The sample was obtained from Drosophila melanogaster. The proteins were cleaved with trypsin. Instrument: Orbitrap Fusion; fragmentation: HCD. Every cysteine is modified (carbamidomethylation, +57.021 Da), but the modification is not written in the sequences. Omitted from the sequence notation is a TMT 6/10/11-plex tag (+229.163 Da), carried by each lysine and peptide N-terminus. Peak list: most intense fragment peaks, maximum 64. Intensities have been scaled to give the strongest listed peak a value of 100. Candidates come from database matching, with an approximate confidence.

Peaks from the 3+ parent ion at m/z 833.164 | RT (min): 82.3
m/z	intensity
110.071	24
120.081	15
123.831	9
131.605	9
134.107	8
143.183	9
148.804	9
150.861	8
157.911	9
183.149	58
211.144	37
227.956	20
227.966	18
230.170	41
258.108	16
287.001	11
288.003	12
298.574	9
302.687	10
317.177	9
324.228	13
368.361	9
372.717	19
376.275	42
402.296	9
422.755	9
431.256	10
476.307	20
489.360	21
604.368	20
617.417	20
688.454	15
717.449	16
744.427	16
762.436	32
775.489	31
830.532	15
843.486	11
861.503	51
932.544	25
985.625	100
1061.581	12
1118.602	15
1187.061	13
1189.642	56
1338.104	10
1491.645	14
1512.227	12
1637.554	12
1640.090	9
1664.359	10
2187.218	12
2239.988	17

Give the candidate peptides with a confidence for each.
FVQGTVAEGAPIIPISAQLK
Probability correct: 0.99

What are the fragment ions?
120.081 is F immonium | 183.149 is int(PI-CO) | 211.144 is int(PI) | 230.170 is whole tag | 258.108 is int(AEG) | 324.228 is int(PII) | 376.275 is y1 | 476.307 is b2 | 489.360 is y2 | 604.368 is b3 | 617.417 is y3 | 688.454 is y4 | 744.427 is b5-H2O | 762.436 is b5 | 775.489 is y5 | 843.486 is b6-H2O | 861.503 is b6 | 932.544 is b7 | 985.625 is y7 | 1061.581 is b8 | 1118.602 is b9 | 1189.642 is b10

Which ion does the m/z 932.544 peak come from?
The signal at m/z 932.544 corresponds to b7, namely the first 7 residues (FVQGTVA), charge 1+.

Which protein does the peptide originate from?
Eukaryotic translation initiation factor 2 subunit 3 (eIF2gamma, Q24208), residues 209 to 228.

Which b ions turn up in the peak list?
b2, b3, b5, b6, b7, b8, b9 and b10.